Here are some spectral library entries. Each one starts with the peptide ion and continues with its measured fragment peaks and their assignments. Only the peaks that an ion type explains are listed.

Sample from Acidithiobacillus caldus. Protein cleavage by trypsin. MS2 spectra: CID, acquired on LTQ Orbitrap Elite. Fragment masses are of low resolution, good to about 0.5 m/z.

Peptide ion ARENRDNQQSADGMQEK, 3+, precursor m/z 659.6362
258.08 | 11.1 [y2-H2O+],
276.20 | 4.1 [y2+],
314.12 | 30.9 [b5++],
357.15 | 4.9 [b3+],
371.76 | 14.6 [b6++ or b9+++],
387.19 | 6.3 [y3-NH3+],
592.44 | 29.1 [y5+],
593.49 | 8.1 [y5+ isotope],
600.56 | 7.5 [b10++],
693.52 | 100.0 [b12++],
707.38 | 6.2 [y6+],
721.98 | 32.0 [b13++],
742.38 | 4.1 [b6+],
787.71 | 46.0 [b14++],
811.00 | 6.4 [y14++],
851.67 | 49.3 [b15++],
865.44 | 5.4 [y8+],
875.64 | 4.8 [y15++],
916.24 | 61.7 [b16++]
Est. probability: 99%

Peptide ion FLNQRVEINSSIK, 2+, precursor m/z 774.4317
375.23 | 7.8 [b3+],
486.26 | 3.6 [b4-NH3+],
661.39 | 3.6 [y6+],
730.45 | 15.6 [a6+],
765.29 | 100.0 [prec-H2O++],
887.50 | 6.2 [b7+],
1000.52 | 10.6 [b8+],
1001.53 | 4.9 [b8+ isotope],
1287.73 | 4.3 [y11+],
1288.69 | 5.8 [b11+],
1401.78 | 5.7 [b12+]
Est. probability: 99%

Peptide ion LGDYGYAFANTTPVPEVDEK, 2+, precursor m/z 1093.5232
391.19 | 4.9 [y3+],
490.25 | 6.3 [y4+],
669.36 | 5.5 [b6+],
698.35 | 5.4 [y6-H2O+],
716.41 | 100.0 [y6+],
717.35 | 10.9 [y6+ isotope],
722.41 | 7.3 [b7-H2O+],
740.49 | 5.7 [b7+],
815.44 | 4.1 [y7+],
887.56 | 12.3 [b8+],
912.54 | 75.6 [y8+],
913.53 | 14.3 [y8+ isotope],
940.49 | 6.4 [b9-H2O+],
958.50 | 13.4 [b9+],
1013.60 | 34.2 [y9+],
1014.50 | 6.5 [y9+ isotope],
1055.52 | 6.3 [b10-NH3+],
1072.72 | 5.9 [b10+],
1114.64 | 16.1 [y10+],
1155.61 | 5.7 [b11-H2O+],
1173.58 | 8.0 [b11+],
1210.68 | 5.4 [y11-H2O+],
1211.70 | 6.3 [y11-NH3+],
1228.68 | 35.0 [y11+],
1229.64 | 8.3 [y11+ isotope],
1256.63 | 15.3 [b12-H2O+],
1274.69 | 13.9 [b12+],
1299.71 | 40.1 [y12+],
1300.75 | 9.2 [y12+ isotope],
1446.82 | 36.5 [y13+],
1447.77 | 8.3 [y13+ isotope],
1452.75 | 21.9 [b14-H2O+],
1470.77 | 43.1 [b14+],
1471.71 | 11.6 [b14+ isotope],
1517.83 | 22.8 [y14+],
1518.99 | 5.7 [y14+ isotope],
1680.91 | 5.6 [y15+],
1697.01 | 4.9 [b16+],
1796.09 | 9.6 [b17+],
1911.14 | 7.3 [b18+]
Est. probability: 99%

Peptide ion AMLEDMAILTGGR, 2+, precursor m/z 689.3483
289.12 | 19.5 [y3+],
390.22 | 54.8 [y4+],
445.25 | 16.6 [b4+],
503.30 | 75.0 [y5+],
560.26 | 15.1 [b5+],
588.34 | 28.8 [y11++],
616.39 | 41.1 [y6+],
670.42 | 64.5 [y7-NH3+],
680.35 | 100.0 [prec-H2O++],
818.43 | 24.1 [y8+],
875.43 | 41.5 [b8+],
933.56 | 29.3 [y9+],
988.50 | 35.8 [b9+],
1062.68 | 15.4 [y10+],
1089.58 | 33.0 [b10+]
Est. probability: 99%